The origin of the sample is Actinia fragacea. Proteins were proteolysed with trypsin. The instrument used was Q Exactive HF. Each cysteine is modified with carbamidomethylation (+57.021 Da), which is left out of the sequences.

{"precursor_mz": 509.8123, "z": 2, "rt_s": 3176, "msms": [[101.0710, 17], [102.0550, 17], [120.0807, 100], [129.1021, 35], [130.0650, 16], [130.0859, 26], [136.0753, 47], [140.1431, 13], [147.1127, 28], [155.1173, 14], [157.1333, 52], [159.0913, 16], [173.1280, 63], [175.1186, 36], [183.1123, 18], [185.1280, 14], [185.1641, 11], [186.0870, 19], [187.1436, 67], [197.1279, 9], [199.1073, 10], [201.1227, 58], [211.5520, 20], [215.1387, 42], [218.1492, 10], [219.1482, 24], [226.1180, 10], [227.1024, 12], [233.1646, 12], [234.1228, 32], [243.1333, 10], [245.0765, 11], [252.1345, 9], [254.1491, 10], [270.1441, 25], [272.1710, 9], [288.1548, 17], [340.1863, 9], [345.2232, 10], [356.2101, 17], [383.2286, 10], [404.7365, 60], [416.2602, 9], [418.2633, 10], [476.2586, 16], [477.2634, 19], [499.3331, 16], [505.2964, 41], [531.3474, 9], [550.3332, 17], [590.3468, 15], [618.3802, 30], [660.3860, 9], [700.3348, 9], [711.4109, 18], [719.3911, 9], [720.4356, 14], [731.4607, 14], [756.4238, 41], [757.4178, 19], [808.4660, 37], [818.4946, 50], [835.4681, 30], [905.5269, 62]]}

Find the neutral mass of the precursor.
M = (m/z − 1.00728) × 2 = 1017.610 Da.

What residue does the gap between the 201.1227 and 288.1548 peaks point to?
Taking the difference yields 87.0321, in agreement with serine (S), residue mass 87.0320.

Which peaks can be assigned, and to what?
147.11 y(1) | 218.15 y(2) | 418.26 y(4) | 505.30 y(5) | 618.38 y(6) | 731.46 y(7) | 818.49 y(8) | 905.53 y(9) | 201.12 b(2) | 288.15 b(3) | 129.10 y(1)-18 | 130.09 y(1)-17 | 183.11 b(2)-18 | 270.14 b(3)-18 | 383.23 b(4)-18 | 173.13 a(2)

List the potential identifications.
- ISSLLSSLAK, 0.99

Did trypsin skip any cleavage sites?
Missed sites: 0.